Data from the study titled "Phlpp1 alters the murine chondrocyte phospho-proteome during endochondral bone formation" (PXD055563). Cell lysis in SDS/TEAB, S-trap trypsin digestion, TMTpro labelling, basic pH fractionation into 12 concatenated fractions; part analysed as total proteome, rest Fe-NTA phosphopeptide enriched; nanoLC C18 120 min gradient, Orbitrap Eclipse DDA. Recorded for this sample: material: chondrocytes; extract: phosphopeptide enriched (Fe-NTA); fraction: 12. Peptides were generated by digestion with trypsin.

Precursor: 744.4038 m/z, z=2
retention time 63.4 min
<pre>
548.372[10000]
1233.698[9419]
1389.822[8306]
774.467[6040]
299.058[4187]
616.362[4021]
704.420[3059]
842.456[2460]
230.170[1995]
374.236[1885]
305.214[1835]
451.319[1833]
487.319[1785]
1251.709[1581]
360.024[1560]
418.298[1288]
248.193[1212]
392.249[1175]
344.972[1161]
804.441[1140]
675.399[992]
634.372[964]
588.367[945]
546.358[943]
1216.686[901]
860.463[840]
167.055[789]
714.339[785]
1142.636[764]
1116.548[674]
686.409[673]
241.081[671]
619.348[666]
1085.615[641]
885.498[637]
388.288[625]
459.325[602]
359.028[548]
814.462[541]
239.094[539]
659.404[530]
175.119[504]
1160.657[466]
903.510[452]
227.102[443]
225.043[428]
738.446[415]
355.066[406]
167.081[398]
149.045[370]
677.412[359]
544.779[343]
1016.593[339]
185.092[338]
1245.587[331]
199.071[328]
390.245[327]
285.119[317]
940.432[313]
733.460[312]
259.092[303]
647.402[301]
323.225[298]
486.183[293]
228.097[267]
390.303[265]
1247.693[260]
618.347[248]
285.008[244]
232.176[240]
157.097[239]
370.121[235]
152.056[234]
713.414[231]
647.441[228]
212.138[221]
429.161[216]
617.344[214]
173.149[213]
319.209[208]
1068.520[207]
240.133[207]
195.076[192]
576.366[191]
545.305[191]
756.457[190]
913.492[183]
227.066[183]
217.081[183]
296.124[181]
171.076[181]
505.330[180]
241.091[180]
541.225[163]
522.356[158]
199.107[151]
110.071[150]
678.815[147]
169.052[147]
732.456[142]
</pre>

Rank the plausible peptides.
* [TMTpro]-S[Phospho]LEPEPK[TMTpro] (confidence 0.99)

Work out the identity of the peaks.
y1 (451.319); y2 (548.372); y3 (677.412); y4 (774.467); y5 (903.510); y6 (1016.593); b3 (714.339); b5 (940.432); y3-H2O (659.404); y4-H2O (756.457); y5-H2O (885.498); b2-H3PO4 (487.319); b3-H3PO4 (616.362); b4-H3PO4 (713.414); b5-H3PO4 (842.456); whole tag (305.214)

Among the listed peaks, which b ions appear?
b3 and b5.

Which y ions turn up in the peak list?
y1, y2, y3, y4, y5 and y6.

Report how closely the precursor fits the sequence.
Referenced to the computed m/z of 744.4038, the error is +0.1 ppm.